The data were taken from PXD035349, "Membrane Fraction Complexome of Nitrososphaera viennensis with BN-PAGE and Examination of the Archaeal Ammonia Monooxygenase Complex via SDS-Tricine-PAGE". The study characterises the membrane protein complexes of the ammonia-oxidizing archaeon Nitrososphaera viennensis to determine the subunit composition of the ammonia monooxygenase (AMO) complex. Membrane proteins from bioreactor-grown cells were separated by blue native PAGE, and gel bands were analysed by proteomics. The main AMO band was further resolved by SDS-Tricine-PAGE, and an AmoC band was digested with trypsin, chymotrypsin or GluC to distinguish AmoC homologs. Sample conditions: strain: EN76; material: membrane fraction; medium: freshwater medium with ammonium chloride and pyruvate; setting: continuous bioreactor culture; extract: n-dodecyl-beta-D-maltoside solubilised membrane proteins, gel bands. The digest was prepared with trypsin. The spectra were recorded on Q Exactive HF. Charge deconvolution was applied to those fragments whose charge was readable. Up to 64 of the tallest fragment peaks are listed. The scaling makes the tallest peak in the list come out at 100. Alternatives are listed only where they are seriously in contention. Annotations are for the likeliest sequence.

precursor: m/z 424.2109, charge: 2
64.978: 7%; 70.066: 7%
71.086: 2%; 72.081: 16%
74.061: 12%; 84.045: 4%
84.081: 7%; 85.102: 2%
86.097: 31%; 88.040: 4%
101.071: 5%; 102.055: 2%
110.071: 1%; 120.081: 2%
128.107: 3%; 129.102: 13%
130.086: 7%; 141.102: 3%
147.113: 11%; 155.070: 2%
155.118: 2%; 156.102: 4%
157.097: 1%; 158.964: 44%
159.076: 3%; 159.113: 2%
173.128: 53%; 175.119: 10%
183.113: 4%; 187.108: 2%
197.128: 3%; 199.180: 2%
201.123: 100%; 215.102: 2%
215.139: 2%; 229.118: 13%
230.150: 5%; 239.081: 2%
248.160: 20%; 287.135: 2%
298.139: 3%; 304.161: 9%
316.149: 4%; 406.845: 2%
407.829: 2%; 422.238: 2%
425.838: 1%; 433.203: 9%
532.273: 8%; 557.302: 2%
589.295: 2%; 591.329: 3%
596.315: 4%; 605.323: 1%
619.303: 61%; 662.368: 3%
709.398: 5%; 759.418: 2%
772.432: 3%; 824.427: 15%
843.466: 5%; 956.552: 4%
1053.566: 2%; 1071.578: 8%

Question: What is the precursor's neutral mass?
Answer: Evaluating 2 × (m/z − 1.00728) gives 846.407 Da.

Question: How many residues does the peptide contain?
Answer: 7 residues in total.

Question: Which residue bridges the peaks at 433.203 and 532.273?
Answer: A gap of 99.070 fits valine (V), residue mass 99.068.

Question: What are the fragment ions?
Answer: 201.123 a2; 619.303 y5; 86.097 imm(L/I); 72.081 imm(V); 229.118 b2; 175.119 y1; 304.161 y2; 433.203 y3; 532.273 y4; 316.149 b3; 84.045 imm(E-H2O); 88.040 a1; 298.139 b3-H2O; 187.108 int(SV); 159.113 int(SV-CO); 102.055 imm(E); 287.135 y2-NH3

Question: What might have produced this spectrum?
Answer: DISVEER
Estimated confidence: 99%